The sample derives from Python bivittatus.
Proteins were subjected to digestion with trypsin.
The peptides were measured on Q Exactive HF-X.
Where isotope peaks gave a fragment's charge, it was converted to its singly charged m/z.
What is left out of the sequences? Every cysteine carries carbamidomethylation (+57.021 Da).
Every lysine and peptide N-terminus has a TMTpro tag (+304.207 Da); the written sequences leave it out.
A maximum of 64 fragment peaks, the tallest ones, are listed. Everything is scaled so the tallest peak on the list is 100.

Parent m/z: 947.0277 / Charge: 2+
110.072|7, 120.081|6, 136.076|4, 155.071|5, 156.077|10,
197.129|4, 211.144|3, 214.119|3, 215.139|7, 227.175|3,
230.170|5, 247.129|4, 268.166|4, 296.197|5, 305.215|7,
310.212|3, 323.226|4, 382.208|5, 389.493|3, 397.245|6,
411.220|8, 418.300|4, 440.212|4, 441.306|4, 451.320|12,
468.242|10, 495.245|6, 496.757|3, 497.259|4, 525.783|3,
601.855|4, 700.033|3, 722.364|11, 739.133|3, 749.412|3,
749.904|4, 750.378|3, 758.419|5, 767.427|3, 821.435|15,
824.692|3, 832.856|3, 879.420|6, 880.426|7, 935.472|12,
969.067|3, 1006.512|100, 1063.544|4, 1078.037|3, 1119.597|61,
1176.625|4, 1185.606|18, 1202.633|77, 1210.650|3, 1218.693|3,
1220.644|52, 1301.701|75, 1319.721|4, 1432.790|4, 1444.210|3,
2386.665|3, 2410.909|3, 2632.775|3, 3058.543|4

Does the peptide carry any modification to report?
No modification to report.

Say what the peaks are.
247.129  y_2
722.364  b_4
821.435  b_5
935.472  b_6
1006.512  b_7
1119.597  b_8
1220.644  b_9
1319.721  b_10
1432.790  b_11
1202.633  b_9-H2O
1301.701  b_10-H2O
197.129  internal IT-H2O
214.119  internal VN
215.139  internal IT
227.175  internal LL
441.306  internal LTLL
305.215  intact tag

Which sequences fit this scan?
1) DSSQVNAITVLTLLD	near certain

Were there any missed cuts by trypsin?
No site was missed.

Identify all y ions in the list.
y2.

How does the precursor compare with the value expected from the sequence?
Calculated m/z: 947.0286; error: -1.0 ppm.

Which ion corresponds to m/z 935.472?
At m/z 935.472: b_6, corresponding to the first 6 residues (DSSQVN), charge 1+.